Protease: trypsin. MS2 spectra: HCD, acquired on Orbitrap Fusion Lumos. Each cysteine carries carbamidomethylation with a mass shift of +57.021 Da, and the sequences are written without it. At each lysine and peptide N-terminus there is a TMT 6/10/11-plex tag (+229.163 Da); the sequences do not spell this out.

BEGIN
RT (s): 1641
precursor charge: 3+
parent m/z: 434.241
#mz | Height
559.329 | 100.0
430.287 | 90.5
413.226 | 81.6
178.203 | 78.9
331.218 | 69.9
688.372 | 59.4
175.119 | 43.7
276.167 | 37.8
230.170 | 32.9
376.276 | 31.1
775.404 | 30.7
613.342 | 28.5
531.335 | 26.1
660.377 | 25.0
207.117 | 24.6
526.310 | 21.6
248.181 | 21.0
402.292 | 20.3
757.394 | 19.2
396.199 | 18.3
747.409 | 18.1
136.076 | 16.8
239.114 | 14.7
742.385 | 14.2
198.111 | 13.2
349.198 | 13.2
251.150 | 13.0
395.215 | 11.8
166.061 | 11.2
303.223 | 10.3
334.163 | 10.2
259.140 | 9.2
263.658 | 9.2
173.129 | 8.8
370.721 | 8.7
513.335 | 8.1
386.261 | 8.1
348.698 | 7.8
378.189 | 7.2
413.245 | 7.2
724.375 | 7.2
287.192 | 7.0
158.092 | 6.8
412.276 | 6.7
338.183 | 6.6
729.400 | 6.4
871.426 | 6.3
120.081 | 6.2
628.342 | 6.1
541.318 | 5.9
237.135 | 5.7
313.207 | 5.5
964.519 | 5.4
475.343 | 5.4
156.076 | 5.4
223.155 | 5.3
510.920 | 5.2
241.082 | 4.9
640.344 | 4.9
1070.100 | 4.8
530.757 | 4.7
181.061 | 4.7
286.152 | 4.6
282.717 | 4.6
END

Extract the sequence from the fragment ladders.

Since the precursor at m/z 434.241 has charge 3+, its neutral mass is 1299.701 Da.

The y series goes from the C-terminus, and its starting value is water plus a proton (19.018):
y1 175.119: +156.101 = R
y2 276.167: +101.048 = T
y3 413.226: +137.059 = H
y4 526.310: +113.084 = L/I
y5 613.342: +87.032 = S
y6 742.385: +129.043 = E
y7 871.426: +129.041 = E
MH+ exceeds the last y ion by 429.28, corresponding to a mass that would fit L/I + S, or T + V, after taking off the terminal +229.16

The b-ion series, read from the N-terminus, with a start of 1.007 (one proton):
b1 331.218: +330.211 = T with the terminal +229.16
b2 430.287: +99.069 = V
b3 559.329: +129.042 = E
b4 688.372: +129.043 = E
b5 775.404: +87.032 = S

Calculated mass 1299.699 Da; matched peptide TVEESLHTR. The mass differences alone cannot distinguish L from I.

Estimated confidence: near certain
Explained peaks: 158.092 is y1-NH3, 175.119 is y1, 198.111 is y3-H2O^2, 207.117 is y3^2, 223.155 is LH-CO internal, 230.170 is whole tag, 239.114 is HT internal, 251.150 is LH internal, 259.140 is y2-NH3, 263.658 is y4^2, 276.167 is y2, 303.223 is a1, 331.218 is b1, 338.183 is SLH internal, 395.215 is y3-H2O, 396.199 is y3-NH3, 402.292 is a2, 412.276 is b2-H2O, 413.226 is y3, 430.287 is b2, 526.310 is y4, 531.335 is a3, 541.318 is b3-H2O, 559.329 is b3, 613.342 is y5, 660.377 is a4, 688.372 is b4, 724.375 is y6-H2O, 742.385 is y6, 747.409 is a5, 757.394 is b5-H2O, 775.404 is b5, 871.426 is y7